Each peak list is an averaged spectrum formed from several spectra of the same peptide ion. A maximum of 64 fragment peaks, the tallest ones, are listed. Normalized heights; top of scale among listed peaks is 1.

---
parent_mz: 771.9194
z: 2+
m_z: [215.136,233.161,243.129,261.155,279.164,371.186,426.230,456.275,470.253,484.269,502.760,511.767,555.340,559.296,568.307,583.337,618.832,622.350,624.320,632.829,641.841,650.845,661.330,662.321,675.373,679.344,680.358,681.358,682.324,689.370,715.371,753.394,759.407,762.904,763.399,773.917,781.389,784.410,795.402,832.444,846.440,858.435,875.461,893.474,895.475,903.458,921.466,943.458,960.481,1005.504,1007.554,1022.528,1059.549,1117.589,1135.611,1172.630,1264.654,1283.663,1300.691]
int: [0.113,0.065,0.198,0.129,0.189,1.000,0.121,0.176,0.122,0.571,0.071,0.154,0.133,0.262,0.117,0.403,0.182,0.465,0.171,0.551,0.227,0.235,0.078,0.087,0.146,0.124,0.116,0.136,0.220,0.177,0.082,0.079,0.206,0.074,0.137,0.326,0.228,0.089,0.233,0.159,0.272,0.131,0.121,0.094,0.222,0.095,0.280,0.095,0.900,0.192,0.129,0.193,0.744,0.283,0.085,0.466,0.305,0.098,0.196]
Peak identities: 279.164 y2; 426.230 y3; 622.350 y5; 759.407 y6; 846.440 y7; 960.481 y8; 1059.549 y9; 1172.630 y10; 1300.691 y11; 650.845 y11++; 715.371 y12++; 243.129 b2; 371.186 b3; 484.269 b4; 583.337 b5; 784.410 b7; 921.466 b8; 1117.589 b10; 559.296 b10++; 1264.654 b11; 632.829 b11++; 689.370 b12++; 261.155 y2-H2O; 943.458 y8-NH3; 1283.663 y11-NH3; 641.841 y11-H2O++; 680.358 b6-NH3; 903.458 b8-H2O; 624.320 b11-NH3++; 215.136 a2; 456.275 a4; 555.340 a5; 893.474 a8; 762.904 p-H2O++; 763.399 p-NH3++; 470.253 int. EQLV
Matches:
1. LEQLVNSHPVFLF, almost certain
Molecular formula: C74H111N17O19; Calculated mass: 1541.8242 Da; Matched intensity: 74%; Cleavages seen: 11 of 12; Order not fixed by the main ion series: P9-V10

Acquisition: The biological material was derived from Zea mays. The method of fragmentation was CID.